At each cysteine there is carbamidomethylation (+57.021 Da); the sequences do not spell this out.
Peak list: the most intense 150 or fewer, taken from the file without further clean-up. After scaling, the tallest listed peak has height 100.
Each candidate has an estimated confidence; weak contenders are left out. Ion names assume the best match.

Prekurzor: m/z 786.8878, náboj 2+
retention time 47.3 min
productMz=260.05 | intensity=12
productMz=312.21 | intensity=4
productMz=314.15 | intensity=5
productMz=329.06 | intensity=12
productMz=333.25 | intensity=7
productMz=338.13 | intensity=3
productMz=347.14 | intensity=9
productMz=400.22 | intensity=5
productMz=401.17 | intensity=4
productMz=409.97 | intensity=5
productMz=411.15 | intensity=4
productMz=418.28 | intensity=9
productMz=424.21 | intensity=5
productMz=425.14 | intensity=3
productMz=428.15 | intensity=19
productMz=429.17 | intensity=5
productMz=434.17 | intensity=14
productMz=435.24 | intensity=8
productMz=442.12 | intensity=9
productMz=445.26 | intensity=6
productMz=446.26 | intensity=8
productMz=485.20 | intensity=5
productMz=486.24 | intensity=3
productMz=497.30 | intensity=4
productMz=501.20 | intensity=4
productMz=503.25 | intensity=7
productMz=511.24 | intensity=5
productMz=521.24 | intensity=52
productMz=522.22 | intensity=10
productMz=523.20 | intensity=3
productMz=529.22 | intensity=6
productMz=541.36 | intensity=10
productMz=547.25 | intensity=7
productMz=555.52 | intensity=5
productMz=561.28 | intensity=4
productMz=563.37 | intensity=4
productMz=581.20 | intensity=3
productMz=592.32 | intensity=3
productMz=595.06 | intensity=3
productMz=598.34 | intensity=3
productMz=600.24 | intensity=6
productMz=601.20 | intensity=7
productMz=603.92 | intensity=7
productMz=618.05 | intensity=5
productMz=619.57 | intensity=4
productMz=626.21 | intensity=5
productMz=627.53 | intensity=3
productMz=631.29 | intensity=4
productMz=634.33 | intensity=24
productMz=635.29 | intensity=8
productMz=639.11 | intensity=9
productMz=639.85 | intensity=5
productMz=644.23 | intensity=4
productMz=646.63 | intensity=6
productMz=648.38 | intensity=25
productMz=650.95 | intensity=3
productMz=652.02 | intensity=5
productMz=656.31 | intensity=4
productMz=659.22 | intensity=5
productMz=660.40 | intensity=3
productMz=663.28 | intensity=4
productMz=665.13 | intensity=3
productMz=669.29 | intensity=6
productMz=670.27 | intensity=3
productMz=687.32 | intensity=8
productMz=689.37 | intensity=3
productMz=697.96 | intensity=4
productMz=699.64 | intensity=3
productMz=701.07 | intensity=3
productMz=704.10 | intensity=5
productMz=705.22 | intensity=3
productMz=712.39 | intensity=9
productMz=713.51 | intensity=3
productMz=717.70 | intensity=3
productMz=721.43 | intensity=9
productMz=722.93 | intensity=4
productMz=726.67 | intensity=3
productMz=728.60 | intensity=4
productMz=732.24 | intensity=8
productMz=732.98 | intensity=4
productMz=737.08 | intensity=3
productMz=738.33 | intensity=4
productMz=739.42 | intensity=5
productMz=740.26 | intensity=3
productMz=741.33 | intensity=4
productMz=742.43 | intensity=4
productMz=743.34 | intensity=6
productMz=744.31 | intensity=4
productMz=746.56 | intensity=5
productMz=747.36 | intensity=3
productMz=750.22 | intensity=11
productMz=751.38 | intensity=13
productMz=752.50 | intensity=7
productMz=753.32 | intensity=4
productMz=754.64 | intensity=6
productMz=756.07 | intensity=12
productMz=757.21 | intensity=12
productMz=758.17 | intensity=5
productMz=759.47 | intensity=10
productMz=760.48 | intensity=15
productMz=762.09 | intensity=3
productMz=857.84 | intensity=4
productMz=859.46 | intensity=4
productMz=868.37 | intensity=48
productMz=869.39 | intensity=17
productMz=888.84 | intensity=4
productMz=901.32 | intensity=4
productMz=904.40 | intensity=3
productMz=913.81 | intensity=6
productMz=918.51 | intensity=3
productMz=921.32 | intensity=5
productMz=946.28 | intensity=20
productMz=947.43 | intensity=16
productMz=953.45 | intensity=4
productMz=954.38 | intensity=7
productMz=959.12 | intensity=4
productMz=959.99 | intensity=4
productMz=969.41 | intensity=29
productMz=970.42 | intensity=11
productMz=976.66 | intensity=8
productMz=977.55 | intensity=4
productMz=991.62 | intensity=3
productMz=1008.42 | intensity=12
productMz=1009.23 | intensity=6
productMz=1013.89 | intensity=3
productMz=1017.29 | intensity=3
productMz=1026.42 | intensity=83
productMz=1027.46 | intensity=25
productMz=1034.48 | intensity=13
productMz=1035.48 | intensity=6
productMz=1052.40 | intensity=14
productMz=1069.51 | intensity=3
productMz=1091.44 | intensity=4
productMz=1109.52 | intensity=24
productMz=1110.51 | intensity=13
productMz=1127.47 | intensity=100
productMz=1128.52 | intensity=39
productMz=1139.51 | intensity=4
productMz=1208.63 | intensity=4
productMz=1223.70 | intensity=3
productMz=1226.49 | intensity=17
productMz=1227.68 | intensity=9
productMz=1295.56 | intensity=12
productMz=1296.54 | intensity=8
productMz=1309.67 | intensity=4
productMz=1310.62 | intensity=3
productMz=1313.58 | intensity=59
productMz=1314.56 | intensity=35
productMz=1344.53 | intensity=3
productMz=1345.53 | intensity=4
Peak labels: 434.17 -> y4, 521.24 -> y5 +S, 634.33 -> y6 +L, 868.37 -> y8 +SF, 969.41 -> y9 +T, 1026.42 -> y10 +G, 1127.47 -> y11 +T, 1226.49 -> y12 +V, 1313.58 -> y13 +S, 721.43 -> y14 2+ +Q, 260.05 -> b2 +MQ, 347.14 -> b3 +S, 446.26 -> b4 +V, 547.25 -> b5 +T, 1052.40 -> b10, 1139.51 -> b11 +S, 1008.42 -> y10-H2O, 1109.52 -> y11-H2O, 1295.56 -> y13-H2O, 648.38 -> y13-H2O 2+, 712.39 -> y14-H2O 2+, 329.06 -> b3-H2O, 428.15 -> b4-H2O, 529.22 -> b5-H2O, 687.32 -> b7-H2O, 921.32 -> b9-H2O, 1034.48 -> b10-H2O, 522.22 -> y5 iso1, 635.29 -> y6 iso1, 869.39 -> y8 iso1, 970.42 -> y9 iso1, 1009.23 -> y10-H2O iso1, 1027.46 -> y10 iso1, 1128.52 -> y11 iso1, 1227.68 -> y12 iso1, 1314.56 -> y13 iso1
Candidates, best first: {"MQSVTGTSFLSTSAR": "very high"}
Elemental formula: C65H109N19O24S; Mass error: -0.2 ppm; Explained intensity: 57%; Backbone bonds with an ion: 10 of 14; From protein: Heat shock protein 20 (TCDM_14195, V5BXI2); Protein positions: 15-29; Neutral mass: 1571.761 Da; Residues whose order the peaks leave open: S8-F9, T12-R15

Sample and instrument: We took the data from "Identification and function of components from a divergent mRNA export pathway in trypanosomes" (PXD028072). Biological source: Trypanosoma cruzi Dm28c. Sample conditions: strain: Dm28c; treatment: pull-down bait TcSub2. The proteins underwent trypsin digestion. Measured on LTQ Orbitrap XL ETD. Fragments were measured at unit resolution, so match them within 0.5 m/z.